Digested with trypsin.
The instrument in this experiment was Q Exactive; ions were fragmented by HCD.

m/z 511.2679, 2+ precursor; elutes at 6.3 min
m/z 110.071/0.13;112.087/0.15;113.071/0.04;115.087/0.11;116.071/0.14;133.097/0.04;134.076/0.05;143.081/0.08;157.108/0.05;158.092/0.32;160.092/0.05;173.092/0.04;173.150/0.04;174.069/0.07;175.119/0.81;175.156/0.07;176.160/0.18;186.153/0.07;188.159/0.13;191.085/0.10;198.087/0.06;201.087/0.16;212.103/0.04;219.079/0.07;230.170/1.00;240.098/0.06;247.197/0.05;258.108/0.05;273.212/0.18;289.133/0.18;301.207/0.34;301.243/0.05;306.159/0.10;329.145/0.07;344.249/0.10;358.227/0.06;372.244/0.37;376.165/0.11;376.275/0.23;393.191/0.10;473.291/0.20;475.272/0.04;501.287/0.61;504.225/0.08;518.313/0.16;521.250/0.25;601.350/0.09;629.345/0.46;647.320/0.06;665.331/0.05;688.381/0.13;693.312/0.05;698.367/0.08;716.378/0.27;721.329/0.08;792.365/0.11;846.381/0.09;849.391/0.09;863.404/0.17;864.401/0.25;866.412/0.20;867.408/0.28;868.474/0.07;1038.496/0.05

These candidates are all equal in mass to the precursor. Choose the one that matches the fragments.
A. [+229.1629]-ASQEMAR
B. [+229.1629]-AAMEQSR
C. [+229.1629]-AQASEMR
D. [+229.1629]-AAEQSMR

D, [+229.1629]-AAEQSMR. The b and y ion matches total 3 for A, 4 for B, 5 for C and 10 for D.

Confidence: 0.99
Annotated peaks: y1+ (175.12) | y2+ (306.16) | y3+ (393.19) | y4+ (521.25) | y6+ (721.33) | b1+ (301.21) | b2+ (372.24) | b3+ (501.29) | b4+ (629.35) | b5+ (716.38) | y1-H2O+ (157.11) | y1-NH3+ (158.09) | y2-NH3+ (289.13) | y3-NH3+ (376.17) | y4-NH3+ (504.23) | b5-H2O+ (698.37) | a1+ (273.21) | a2+ (344.25) | a3+ (473.29) | a4+ (601.35) | a5+ (688.38) | internal-AE-CO (173.09) | internal-SM-CO (191.09) | internal-AE (201.09) | internal-SM (219.08) | internal-EQ-H2O (240.10) | internal-EQ (258.11) | internal-AEQ (329.15) | imm(R-NH3) (112.09) | tag ion (230.17)